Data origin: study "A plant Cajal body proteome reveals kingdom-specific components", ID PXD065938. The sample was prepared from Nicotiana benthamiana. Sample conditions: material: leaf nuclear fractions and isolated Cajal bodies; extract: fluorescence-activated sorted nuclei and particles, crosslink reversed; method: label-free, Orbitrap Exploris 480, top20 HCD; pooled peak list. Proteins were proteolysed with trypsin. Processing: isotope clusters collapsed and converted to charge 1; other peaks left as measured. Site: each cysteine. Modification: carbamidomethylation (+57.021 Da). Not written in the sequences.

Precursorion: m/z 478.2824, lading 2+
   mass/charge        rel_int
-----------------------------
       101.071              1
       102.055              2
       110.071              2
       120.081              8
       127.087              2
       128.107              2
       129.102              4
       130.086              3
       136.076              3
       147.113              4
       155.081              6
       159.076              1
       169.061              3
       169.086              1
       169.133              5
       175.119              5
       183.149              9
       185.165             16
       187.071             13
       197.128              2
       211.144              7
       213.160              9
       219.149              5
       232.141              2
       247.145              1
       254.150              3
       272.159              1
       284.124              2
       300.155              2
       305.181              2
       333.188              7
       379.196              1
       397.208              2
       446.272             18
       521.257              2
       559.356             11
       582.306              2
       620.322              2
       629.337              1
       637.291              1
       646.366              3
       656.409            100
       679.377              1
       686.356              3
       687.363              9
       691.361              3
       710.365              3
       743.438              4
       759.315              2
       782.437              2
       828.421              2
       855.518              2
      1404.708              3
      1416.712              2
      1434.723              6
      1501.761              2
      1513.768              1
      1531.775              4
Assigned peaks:
- y1, 175.12
- y2, 232.14
- y3, 333.19
- y4, 446.27
- y5, 559.36
- y6, 656.41
- b2, 187.07
- b3, 300.16
- b4, 397.21
- b2-H2O, 169.06
- b4-H2O, 379.20
- a1, 102.06
- a2, 159.08
- a3, 272.16
- int(IP-CO), 183.15
- int(IP), 211.14
Suggested sequence: Q[Deamidated]GIPLITGR
Est. probability: 99%
Could also be: nothing close
Modified residues: deamidation on Q1
Molecular formula: C42H74N12O13
Monoisotopic mass: 954.5498 Da
Error: +0.4 ppm
Share of listed intensity explained: 57%
Bonds covered: 7 of 8
Neutral mass: 954.550 Da